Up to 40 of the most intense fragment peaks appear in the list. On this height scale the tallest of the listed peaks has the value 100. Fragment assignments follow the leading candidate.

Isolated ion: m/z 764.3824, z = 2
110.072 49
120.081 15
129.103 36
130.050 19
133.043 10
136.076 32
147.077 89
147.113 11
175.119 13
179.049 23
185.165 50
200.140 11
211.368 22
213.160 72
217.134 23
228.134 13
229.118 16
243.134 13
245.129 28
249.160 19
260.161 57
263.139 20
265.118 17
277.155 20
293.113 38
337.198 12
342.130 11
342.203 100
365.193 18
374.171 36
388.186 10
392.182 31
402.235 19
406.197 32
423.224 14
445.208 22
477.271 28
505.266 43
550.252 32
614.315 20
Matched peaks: 147.113 -> y1 +K, 402.235 -> y4 +GPT, 614.315 -> y6 +PD, 228.134 -> b3 +GVA, 365.193 -> b4 +H, 129.103 -> a2, 200.140 -> a3, 337.198 -> a4, 110.072 -> immonium H, 136.076 -> immonium Y
Sequence: GVAHISWYPDGPTK
Estimated confidence: 90%
Modifications: none
Molecular formula: C71H102N18O20
Monoisotopic mass: 1526.7518 Da
Share of listed intensity explained: 19%
Backbone bonds with an ion: 5 of 13
Precursor neutral mass: 1526.750 Da
Stretches of unproven order: G1-A3, I5-Y8, P9-D10, G11-T13

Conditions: Sample: Macrostomum lignano. The sample: strain: DV1. The enzyme used for digestion was trypsin. Recorded with HCD fragmentation (instrument: Q Exactive).